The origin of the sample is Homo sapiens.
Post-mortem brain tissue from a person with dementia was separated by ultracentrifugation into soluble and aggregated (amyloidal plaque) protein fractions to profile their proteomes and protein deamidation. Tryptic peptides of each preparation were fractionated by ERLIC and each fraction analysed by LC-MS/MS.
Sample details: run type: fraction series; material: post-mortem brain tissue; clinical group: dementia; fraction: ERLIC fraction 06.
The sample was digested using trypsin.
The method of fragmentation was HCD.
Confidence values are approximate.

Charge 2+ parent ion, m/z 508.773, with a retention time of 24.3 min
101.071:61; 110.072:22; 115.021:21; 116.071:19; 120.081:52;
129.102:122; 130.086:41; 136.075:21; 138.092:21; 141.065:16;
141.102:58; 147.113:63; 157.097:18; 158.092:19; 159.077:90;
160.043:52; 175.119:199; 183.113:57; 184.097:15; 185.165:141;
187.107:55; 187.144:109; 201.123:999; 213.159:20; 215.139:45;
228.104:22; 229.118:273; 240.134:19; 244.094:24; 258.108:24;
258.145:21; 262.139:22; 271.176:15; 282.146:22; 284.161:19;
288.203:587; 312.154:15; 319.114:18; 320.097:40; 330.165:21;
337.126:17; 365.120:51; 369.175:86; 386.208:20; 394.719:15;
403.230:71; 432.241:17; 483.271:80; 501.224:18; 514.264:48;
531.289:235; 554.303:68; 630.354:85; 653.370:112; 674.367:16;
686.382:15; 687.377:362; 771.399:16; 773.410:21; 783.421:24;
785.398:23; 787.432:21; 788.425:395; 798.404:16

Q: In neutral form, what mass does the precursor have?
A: The value is 1015.531 Da, the product of (m/z − 1.00728) and 2.

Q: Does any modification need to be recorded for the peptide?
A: Yes, it has deamidation on N7.

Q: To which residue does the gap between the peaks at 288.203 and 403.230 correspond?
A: The match is asparagine (N) with deamidation: gap 115.027, residue mass 115.027.

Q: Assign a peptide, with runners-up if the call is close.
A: DLTGVQN(deam)LR - 99%

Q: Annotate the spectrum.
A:
m/z 201.123: a2
m/z 288.203: y2
m/z 788.425: y7
m/z 687.377: y6
m/z 229.118: b2
m/z 531.289: y4
m/z 175.119: y1
m/z 129.102: int GV-CO
m/z 187.144: int LT-CO
m/z 159.077: int TG
m/z 369.175: b4-H2O
m/z 630.354: y5
m/z 403.230: y3
m/z 101.071: immonium Q
m/z 514.264: y4-NH3
m/z 215.139: int LT
m/z 244.094: int QN(deam)
m/z 330.165: b3
m/z 258.145: int TGV
m/z 240.134: int TGV-H2O
m/z 158.092: y1-NH3
m/z 157.097: int GV
m/z 771.399: y7-NH3
m/z 141.065: int TG-H2O
m/z 271.176: y2-NH3
m/z 312.154: b3-H2O
m/z 394.719: y7^2

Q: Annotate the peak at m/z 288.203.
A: The ion y2 gives the peak at m/z 288.203; it corresponds to the last 2 residues (LR), charge 1+.

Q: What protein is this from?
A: Spectrin alpha chain, non-erythrocytic 1 (SPTAN1, Q13813), residues 1795 to 1803.

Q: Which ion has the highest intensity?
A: The signal at m/z 201.123 is annotated a2: the first 2 residues (DL), charge 1+, minus CO.